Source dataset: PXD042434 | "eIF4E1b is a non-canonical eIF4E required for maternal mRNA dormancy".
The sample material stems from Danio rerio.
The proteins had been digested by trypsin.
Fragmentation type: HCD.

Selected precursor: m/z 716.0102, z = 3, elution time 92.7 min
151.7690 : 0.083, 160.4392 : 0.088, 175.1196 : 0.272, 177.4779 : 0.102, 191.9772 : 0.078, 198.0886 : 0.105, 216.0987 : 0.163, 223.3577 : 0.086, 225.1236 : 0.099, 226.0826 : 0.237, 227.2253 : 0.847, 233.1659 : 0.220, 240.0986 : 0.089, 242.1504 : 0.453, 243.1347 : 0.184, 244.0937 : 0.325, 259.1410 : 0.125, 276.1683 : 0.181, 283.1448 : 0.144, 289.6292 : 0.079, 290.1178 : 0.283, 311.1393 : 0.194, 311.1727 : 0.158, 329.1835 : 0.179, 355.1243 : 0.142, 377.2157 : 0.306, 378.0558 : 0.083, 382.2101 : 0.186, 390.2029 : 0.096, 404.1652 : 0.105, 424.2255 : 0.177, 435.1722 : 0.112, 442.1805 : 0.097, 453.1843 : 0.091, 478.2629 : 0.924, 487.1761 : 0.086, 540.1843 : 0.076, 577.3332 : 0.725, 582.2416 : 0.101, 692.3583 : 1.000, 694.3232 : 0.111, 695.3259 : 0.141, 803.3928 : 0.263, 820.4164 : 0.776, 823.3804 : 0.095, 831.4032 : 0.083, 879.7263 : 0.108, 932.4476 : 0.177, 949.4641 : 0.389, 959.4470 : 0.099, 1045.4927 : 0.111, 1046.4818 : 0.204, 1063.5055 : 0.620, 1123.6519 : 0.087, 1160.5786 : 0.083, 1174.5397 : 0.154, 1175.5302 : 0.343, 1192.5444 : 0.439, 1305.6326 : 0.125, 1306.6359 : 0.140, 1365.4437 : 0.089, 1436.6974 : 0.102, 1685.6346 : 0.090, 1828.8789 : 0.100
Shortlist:
1) LQSAMYFLENEQDVTTTR (confident)
PTMs: none
Formula: C92H144N24O33S
Precursor mass error: +1.8 ppm
Share of listed intensity explained: 75%
Bond coverage: 14 of 17
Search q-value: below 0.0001
Protein match: Extended synaptotagmin-1 isoform X1 (esyt1a, A0A8N7T801)
Location: 86-103
Species: Danio rerio
Order not fixed by the main ion series: L1-Q2, A4-Y6
Fragment ions:
- 175.12: y1+
- 198.09: int. QS-H2O
- 216.10: int. QS
- 225.12: b2-NH3+
- 226.08: int. EN-H2O
- 242.15: b2+
- 243.13: int. LE
- 244.09: int. EN
- 259.14: y2-NH3+
- 276.17: y2+
- 283.14: int. YF-CO
- 290.12: int. SAM
- 311.14: int. YF
- 311.17: b3-H2O+
- 329.18: b3+
- 377.22: y3+
- 382.21: b4-H2O+
- 390.20: int. FLE
- 424.23: int. YFL
- 442.18: int. MYF
- 453.18: int. SAMY
- 478.26: y4+
- 487.18: int. NEQD
- 577.33: y5+
- 692.36: y6+
- 694.32: b6+
- 803.39: y7-NH3+
- 820.42: y7+
- 823.38: b7-H2O+
- 949.46: y8+
- 1045.49: y9-H2O+
- 1046.48: y9-NH3+
- 1063.51: y9+
- 1174.54: y10-H2O+
- 1175.53: y10-NH3+
- 1192.54: y10+
- 1305.63: y11+
- 1306.64: y11+ iso1